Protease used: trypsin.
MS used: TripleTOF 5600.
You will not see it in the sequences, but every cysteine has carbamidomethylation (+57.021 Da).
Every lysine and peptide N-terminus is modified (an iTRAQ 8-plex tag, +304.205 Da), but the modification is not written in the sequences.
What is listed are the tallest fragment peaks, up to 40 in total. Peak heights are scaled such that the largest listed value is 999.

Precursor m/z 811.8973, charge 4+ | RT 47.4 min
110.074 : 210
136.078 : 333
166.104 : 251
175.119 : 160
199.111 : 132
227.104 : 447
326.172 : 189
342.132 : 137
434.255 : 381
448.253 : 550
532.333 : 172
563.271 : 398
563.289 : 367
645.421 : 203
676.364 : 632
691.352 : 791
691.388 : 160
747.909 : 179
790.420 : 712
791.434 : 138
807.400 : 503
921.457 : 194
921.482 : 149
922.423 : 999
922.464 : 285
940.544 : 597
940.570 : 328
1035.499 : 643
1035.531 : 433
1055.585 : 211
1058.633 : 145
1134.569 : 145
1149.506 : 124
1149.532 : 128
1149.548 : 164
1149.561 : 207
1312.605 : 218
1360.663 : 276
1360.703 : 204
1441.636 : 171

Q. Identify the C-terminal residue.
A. Arginine, written R.

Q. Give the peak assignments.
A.
y1: 175.12
y4: 448.25
y5: 563.27
y6: 676.36
y7: 807.40
y8: 922.42
y10: 1134.57
y12: 1360.66
b1: 434.26
b3: 691.35
b4: 790.42
b5: 921.46
b6: 1035.50
b7: 1149.55
b8: 1312.61
b9: 1441.64
Imm-Y: 136.08

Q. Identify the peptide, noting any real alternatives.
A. EQEVMNNYEVQTDPEVLDMLDTATR
Conf.: firm
Runners-up: none in contention

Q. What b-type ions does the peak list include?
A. b1, b3, b4, b5, b6, b7, b8 and b9.

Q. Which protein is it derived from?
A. UspA domain-containing protein (Ahy_A03g016709, A0A445E443), residues 68 to 92 (not unique: other genes encoding it, 1).

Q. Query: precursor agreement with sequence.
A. The computed m/z is 811.8877; the error is therefore +11.8 ppm.

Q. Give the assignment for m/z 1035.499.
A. You are looking at b6 at m/z 1035.499, which corresponds to the first 6 residues (EQEVMN), charge 1+.